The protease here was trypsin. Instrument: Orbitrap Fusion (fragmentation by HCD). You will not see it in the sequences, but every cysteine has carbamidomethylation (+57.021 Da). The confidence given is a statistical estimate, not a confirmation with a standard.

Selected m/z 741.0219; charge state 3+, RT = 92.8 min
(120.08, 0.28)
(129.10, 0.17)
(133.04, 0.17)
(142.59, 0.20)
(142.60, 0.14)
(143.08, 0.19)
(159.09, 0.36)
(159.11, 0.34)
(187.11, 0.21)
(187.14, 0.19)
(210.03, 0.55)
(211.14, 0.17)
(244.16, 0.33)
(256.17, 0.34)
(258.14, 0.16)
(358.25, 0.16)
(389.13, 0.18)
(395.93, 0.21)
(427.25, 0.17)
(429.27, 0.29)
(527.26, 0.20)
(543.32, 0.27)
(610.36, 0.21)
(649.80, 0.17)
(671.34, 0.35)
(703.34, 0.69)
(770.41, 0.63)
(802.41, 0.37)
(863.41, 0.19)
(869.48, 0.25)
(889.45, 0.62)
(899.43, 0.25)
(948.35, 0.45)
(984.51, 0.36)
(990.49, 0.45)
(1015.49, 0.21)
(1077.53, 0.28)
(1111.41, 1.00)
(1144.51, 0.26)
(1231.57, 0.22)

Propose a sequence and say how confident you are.
KLDQADVVDCSTSVCGELPK
Posterior probability: 0.99

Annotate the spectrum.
{"y_2": 244.16, "y_5": 543.32, "y_6": 703.34, "y_7": 802.41, "y_8": 889.45, "y_9": 990.49, "y_10": 1077.53, "b_6": 671.34, "b_7": 770.41, "b_8": 869.48, "b_9": 984.51, "b_10": 1144.51, "b_11": 1231.57, "y_1-18": 129.10, "internal-SV-28": 159.11, "internal-SV": 187.11, "internal-LP": 211.14, "imm C(cam)": 133.04}

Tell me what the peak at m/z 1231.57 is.
Ion b_11 is the peak at m/z 1231.57: the first 11 residues (KLDQADVVDCS), charge 1+.